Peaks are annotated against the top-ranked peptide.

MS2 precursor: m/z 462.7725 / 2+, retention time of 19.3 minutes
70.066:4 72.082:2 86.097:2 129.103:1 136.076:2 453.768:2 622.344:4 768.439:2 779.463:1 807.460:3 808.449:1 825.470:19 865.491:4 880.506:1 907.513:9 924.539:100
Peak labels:
- 70.066: P immonium
- 72.082: V immonium
- 453.768: precursor-H2O 2+
- 622.344: b6-NH3
- 768.439: y8
- 779.463: a8
- 807.460: b8
- 924.539: precursor
Candidate peptides:
1. RPRTAGPAV | 90%
Mods: none; Mass error: +0.4 ppm; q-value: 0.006; Source protein: Mediator of RNA polymerase II transcription subunit 16 (MED16, Q9Y2X0); Residues: 421-429; Stretches of unproven order: P2-A8

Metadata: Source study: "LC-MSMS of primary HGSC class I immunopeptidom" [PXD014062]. The sample originates from Homo sapiens. Recorded for this sample: material: ovarian tumor tissue; clinical group: high-grade serous ovarian carcinoma; extract: MHC class I immunoprecipitated peptides (W6/32). No protease digestion was performed before the peptides were measured. Instrument of acquisition: Q Exactive HF.